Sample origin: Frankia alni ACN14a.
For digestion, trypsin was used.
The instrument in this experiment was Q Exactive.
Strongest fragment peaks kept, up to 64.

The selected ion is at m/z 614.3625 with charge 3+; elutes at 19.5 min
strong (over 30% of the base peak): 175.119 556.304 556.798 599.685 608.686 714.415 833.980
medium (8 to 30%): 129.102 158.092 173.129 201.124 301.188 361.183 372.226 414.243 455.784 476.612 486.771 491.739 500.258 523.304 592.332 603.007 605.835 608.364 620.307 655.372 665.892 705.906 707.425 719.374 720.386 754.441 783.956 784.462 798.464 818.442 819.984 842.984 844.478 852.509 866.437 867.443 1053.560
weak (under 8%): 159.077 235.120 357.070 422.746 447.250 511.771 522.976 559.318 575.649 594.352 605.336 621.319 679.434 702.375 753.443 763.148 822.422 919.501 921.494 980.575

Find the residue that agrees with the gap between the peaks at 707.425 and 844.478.
The residue matching the gap of 137.053 is histidine (H), residue mass 137.059.

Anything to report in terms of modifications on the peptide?
No.

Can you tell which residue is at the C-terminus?
Arginine (R)

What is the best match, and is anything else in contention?
1. TGVRPPVHQVRPLSAAR (very likely)

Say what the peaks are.
y1-NH3 (158.09) | b2 (159.08) | LS-CO internal (173.13) | y1 (175.12) | LS internal (201.12) | b4 (414.24) | b8++ (422.75) | b9++ (486.77) | y10-NH3++ (559.32) | b11-NH3++ (605.84) | precursor-H2O+++ (608.36) | precursor-NH3+++ (608.69) | y12++ (665.89) | y13-NH3++ (705.91) | b7 (707.43) | y13++ (714.42) | y7-NH3 (753.44) | b14-NH3++ (754.44) | y14-NH3++ (783.96) | y14-NH3++ isotope (784.46) | b15++ (798.46) | b16++ (833.98) | b8 (844.48) | y8-NH3 (852.51) | y9-NH3 (980.58)
Apparently also in the isolation window: IKEAHGGEVTVVTM(ox)GPAK (3+, m/z 613.99): y4 (372.23) | y6 (620.31) | y7 (719.37) | y8 (818.44)